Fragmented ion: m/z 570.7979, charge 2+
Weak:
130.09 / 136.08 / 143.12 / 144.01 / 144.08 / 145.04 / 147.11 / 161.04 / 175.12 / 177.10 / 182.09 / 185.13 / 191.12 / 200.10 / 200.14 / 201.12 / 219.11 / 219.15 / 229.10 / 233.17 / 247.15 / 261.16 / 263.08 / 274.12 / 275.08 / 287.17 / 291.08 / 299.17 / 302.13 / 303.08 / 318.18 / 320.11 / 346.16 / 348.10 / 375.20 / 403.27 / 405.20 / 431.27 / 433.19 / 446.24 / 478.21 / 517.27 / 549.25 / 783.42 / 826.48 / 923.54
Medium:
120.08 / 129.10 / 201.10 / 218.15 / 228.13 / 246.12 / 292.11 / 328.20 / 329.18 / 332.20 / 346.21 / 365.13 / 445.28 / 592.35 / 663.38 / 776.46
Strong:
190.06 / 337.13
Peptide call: [Carbamidomethyl]-C[Carbamidomethyl]FLAFVQAK
Conf.: likely
Precursor neutral mass: 1139.581 Da
Annotation:
immonium F: 120.08
y1-H2O: 129.10
y1-NH3: 130.09
y1: 147.11
internal-LA: 185.13
a1: 190.06
internal-AF-CO: 191.12
internal-QA: 200.10
y2-H2O: 200.14
y2-NH3: 201.12
y2: 218.15
internal-AF: 219.11
internal-FV-CO: 219.15
internal-VQ: 228.13
internal-FL-CO: 233.17
internal-FV: 247.15
internal-FL: 261.16
internal-VQA: 299.17
internal-AFV: 318.18
y3-H2O: 328.20
y3-NH3: 329.18
y6++: 332.20
a2: 337.13
y3: 346.21
b2: 365.13
internal-FVQ: 375.20
internal-LAFV: 431.27
y4: 445.28
internal-AFVQ: 446.24
b3: 478.21
b4: 549.25
y5: 592.35
y6: 663.38
y7: 776.46
y8: 923.54

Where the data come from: The peptides result from digestion with trypsin. Instrument: Q Exactive HF, HCD.